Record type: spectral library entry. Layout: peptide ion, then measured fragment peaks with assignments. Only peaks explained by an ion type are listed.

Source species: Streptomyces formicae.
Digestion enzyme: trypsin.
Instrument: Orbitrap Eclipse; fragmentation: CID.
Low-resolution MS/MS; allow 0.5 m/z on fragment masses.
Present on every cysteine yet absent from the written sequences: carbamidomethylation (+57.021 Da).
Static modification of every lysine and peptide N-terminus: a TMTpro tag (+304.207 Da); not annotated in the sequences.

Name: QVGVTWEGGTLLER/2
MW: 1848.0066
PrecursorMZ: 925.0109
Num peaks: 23
433.22 581 b1
532.28 311 b2
589.37 205 b3
660.42 157 a4
688.41 458 y6 or b4
745.37 633 y7
789.45 258 b5
874.42 203 y8
916.02 166 precursor-H2O^2
1060.51 423 y9
1104.61 514 b7
1143.49 99 b8-H2O or y10-H2O
1161.58 646 y10
1162.48 164 y10+i
1260.63 136 y11
1317.65 930 y12
1318.66 237 y12+i
1416.77 999 y13
1417.74 268 y13+i
1432.73 126 b11
1545.84 100 b12
1674.79 231 b13
1675.80 133 b13+i
Probability: 0.99